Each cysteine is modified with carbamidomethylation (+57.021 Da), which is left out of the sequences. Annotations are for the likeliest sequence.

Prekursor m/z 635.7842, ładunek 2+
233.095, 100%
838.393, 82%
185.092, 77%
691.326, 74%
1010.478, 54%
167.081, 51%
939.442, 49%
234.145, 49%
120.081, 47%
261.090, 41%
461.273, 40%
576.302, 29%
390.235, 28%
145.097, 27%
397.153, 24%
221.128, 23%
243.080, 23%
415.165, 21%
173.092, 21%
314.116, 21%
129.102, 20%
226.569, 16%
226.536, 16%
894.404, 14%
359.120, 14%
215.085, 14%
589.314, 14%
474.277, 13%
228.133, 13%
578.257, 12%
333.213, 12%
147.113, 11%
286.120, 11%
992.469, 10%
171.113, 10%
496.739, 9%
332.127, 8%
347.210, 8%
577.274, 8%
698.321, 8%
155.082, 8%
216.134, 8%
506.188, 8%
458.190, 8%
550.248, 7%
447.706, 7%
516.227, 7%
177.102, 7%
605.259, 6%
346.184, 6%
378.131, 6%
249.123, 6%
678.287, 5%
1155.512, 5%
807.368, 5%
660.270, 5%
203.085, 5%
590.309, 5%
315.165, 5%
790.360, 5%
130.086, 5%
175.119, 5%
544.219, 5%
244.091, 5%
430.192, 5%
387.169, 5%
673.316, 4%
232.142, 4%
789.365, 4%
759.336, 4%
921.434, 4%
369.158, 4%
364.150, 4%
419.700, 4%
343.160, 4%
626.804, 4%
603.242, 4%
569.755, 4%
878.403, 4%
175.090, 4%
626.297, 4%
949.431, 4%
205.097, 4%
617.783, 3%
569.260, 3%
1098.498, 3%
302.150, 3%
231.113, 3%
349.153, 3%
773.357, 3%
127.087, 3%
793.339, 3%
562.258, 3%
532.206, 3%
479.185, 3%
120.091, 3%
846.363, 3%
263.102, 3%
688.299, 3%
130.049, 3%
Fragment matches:
* 120.081 = immonium F
* 129.102 = y(1)-H2O
* 130.086 = y(1)-NH3
* 145.097 = AT-CO internal
* 147.113 = y(1)
* 155.082 = AT-H2O internal
* 173.092 = AT internal
* 175.090 = MA-CO internal
* 203.085 = MA internal
* 216.134 = y(2)-H2O
* 221.128 = TF-CO internal
* 228.133 = AGV internal
* 231.113 = TF-H2O internal
* 233.095 = a(2)
* 234.145 = y(2)
* 243.080 = b(2)-H2O
* 244.091 = DAG internal
* 249.123 = TF internal
* 261.090 = b(2)
* 263.102 = FD internal
* 314.116 = b(3)-H2O
* 315.165 = AGVS internal
* 332.127 = b(3)
* 333.213 = y(3)
* 343.160 = DAGV internal
* 359.120 = DDAG internal
* 364.150 = TFD internal
* 378.131 = FDD internal
* 390.235 = y(4)
* 415.165 = b(4)-H2O
* 419.700 = y(8) 2+
* 461.273 = y(5)
* 496.739 = y(10)-H2O 2+
* 562.258 = y(11)-H2O 2+
* 576.302 = y(6)
* 673.316 = y(7)-H2O
* 691.326 = y(7)
* 838.393 = y(8)
* 921.434 = y(9)-H2O
* 939.442 = y(9)
* 992.469 = y(10)-H2O
* 1010.478 = y(10)
Sequences that fit:
1) EMATFDDAGVSK (confidence 99%)
Modifications: none | Calculated mass: 1269.5547 Da | Error: -0.7 ppm | Intensity explained: 65% | Bond coverage: 10 of 11 | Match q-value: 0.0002 | Protein match: Nicotinate-nucleotide--dimethylbenzimidazole phosphoribosyltransferase (cobT, H9UE14) | Protein's organism: Fervidobacterium pennivorans | Observed mass: 1269.554 Da | Residues the ladder does not order: E1-M2

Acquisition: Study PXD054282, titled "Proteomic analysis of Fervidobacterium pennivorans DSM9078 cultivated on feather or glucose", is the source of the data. organism=Fervidobacterium pennivorans DSM 9078. The sample: strain: DSM 9078; genome: CP003260. Protease used: trypsin. The experiment used Orbitrap Exploris 480 as its mass spectrometer.